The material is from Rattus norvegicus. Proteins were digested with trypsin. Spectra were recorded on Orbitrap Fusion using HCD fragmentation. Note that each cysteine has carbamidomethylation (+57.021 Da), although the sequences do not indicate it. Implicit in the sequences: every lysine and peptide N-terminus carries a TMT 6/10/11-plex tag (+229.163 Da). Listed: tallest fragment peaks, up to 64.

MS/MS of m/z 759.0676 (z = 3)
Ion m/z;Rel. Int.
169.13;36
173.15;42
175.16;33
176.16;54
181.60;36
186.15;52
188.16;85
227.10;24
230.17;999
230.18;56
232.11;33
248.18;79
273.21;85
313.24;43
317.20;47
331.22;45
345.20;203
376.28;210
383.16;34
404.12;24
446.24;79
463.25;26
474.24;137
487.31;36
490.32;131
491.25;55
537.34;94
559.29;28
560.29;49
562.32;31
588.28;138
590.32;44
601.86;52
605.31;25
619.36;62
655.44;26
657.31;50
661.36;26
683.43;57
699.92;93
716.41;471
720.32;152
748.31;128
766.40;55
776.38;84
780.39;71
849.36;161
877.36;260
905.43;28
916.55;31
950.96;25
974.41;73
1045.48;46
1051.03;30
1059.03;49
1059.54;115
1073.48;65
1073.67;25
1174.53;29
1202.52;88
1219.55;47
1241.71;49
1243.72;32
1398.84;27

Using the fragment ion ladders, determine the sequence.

Taking the precursor at m/z 759.0676 with its charge of 3+, we get a neutral mass of 2274.181 Da.

y-ion series, C-terminus onward, starting at 19.018 (water plus a proton):
y1 376.28: +357.26 = K(+229.16)
y2 490.32: +114.04 = N
y3 619.36: +129.04 = E
y4 716.41: +97.05 = P
y5 1073.67: +357.26 = K(+229.16)
y(n) 1398.84: +325.17 = an open gap
The last y ion falls 876.35 short of MH+, which corresponds to an open gap

b series, N-terminal residue first, counted from a proton (1.007):
b1 345.20: +344.19 = D with the terminal +229.16
b2 474.24: +129.04 = E
b3 588.28: +114.04 = N
b4 748.31: +160.03 = C(+57.02)
b5 877.36: +129.05 = E
b6 974.41: +97.05 = P
b7 1073.48: +99.07 = V
b8 1202.52: +129.04 = E

DENCEPVEKPENK is the matched peptide, and its calculated mass is 2274.177 Da.

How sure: almost certain, 99%
Fragment matches: cleaved tag 230.17; y4 716.41; b5 877.36; y1 376.28; b1 345.20; a5 849.36; a4 720.32; b3 588.28; b2 474.24; y2 490.32; b4 748.31; y5(2+) 537.34; y8(2+) 699.92; b8 1202.52; a2 446.24; b6 974.41; b9(2+) 780.39; b7 1073.48; y3 619.36; int PVEK 683.43; y6(2+) 601.86; a3 560.29; a1 317.20; a7 1045.48; int EK 487.31; a8 1174.53; y8 1398.84; y5 1073.67; int EP 227.10; int ENC 404.12